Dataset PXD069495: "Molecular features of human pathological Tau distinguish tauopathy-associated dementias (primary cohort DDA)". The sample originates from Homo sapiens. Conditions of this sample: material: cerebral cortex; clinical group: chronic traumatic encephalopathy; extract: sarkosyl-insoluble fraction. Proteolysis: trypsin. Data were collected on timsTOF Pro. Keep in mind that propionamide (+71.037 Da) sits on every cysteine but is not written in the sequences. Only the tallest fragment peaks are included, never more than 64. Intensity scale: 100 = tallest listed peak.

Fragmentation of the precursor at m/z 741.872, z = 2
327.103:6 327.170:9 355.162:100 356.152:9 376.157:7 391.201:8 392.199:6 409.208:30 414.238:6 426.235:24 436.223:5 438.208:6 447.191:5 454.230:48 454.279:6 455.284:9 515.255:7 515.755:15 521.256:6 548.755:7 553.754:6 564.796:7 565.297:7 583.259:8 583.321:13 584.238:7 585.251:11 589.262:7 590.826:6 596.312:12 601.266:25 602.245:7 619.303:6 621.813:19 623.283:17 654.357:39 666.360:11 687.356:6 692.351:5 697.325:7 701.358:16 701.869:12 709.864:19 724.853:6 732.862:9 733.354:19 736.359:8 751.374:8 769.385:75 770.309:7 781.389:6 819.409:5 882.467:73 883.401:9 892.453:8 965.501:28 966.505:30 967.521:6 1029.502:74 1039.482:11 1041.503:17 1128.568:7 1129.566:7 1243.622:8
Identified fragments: no ion series assigned
Best match: no confident match